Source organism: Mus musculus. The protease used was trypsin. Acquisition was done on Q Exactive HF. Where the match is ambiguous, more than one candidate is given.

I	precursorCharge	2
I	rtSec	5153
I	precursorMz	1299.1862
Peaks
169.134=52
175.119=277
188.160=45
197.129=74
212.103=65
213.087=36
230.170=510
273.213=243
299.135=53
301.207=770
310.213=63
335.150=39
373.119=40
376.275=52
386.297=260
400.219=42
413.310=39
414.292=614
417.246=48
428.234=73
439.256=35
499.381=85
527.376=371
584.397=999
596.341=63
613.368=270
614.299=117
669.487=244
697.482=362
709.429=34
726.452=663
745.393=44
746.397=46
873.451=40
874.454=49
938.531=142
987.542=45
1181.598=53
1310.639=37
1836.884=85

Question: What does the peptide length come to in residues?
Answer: Peptide length = 21 residues.

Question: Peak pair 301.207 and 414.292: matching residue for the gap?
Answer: The distance between the peaks is 113.085, which fits the residue mass of leucine or isoleucine (L/I), 113.084.

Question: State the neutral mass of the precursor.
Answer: In daltons, 2596.358, from (m/z − 1.00728) × 2.

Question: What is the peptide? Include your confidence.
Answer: (tmt)-AILGLPNSVEEM(ox)C(cam)PDIPVLER
Confidence: 99%
Other candidates: none found

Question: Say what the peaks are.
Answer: 169.134 internal PV-CO | 175.119 y1 | 197.129 internal PV | 212.103 internal PN | 213.087 internal PD | 230.170 whole tag | 273.213 a1 | 299.135 internal PNS | 301.207 b1 | 310.213 internal IPV | 373.119 internal C(cam)PD | 386.297 a2 | 400.219 y3-NH3 | 414.292 b2 | 417.246 y3 | 439.256 internal PVLE | 499.381 a3 | 527.376 b3 | 584.397 b4 | 596.341 y5-NH3 | 613.368 y5 | 614.299 y10-H2O++ | 669.487 a5 | 697.482 b5 | 709.429 y6-NH3 | 726.452 y6 | 938.531 y8 | 1181.598 y10-CH4SO | 1310.639 y11-CH4SO | 1836.884 y16-CH4SO

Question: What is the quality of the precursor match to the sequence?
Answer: Using the theoretical m/z of 1299.1795, one obtains an error of +5.2 ppm.

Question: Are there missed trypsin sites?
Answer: No.